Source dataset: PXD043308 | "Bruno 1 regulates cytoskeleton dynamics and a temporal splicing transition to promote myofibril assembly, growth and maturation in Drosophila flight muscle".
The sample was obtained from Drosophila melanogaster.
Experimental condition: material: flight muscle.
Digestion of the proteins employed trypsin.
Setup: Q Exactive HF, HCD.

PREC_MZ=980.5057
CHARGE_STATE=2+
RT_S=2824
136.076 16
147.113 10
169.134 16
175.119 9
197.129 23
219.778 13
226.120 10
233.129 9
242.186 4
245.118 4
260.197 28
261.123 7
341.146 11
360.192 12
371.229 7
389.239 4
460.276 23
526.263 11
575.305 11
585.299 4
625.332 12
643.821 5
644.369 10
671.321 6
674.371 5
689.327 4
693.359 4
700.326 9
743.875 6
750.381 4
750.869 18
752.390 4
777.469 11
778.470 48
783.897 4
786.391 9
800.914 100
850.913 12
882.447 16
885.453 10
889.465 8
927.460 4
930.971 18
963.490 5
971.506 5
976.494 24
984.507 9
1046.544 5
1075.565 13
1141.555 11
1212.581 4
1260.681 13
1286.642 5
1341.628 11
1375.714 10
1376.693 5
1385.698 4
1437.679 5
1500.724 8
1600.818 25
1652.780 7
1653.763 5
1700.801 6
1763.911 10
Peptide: VPYPQDK[+57.0215]VSSQVDAEIK - good
Formula: C86H138N22O30
Calculated monoisotopic mass: 1958.9949 Da
Mass error: +1.0 ppm
Explained intensity: 77%
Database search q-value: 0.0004
Protein: ATP synthase subunit d, mitochondrial (ATPsynD, Q24251)
Protein's organism: Drosophila melanogaster
Observed mass: 1958.997 Da
Marked peaks:
mz,ion
136.076,Y immonium
147.113,y1
169.134,a2
197.129,b2
226.120,int(PQ)
233.129,int(PY-CO)
242.186,y2-H2O
260.197,y2
261.123,int(PY)
341.146,int(PQD)
360.192,b3
371.229,y3-H2O
389.239,y3
460.276,y4
526.263,int(PQDK[+57.0215])
575.305,y5
585.299,b5
625.332,int(PQDK[+57.0215]V)
643.821,b11 2+
674.371,y6
693.359,b12 2+
700.326,b6
743.875,y13-NH3 2+
750.869,b13 2+
752.390,y13 2+
786.391,b14 2+
800.914,y14 2+
850.913,b15 2+
882.447,y15 2+
885.453,b7
889.465,y8
930.971,y16 2+
971.506,p-H2O 2+
976.494,y9
984.507,b8
1075.565,y10
1141.555,b10-NH3
1260.681,y11
1286.642,b11
1375.714,y12
1385.698,b12
1500.724,b13
1600.818,y14
1700.801,b15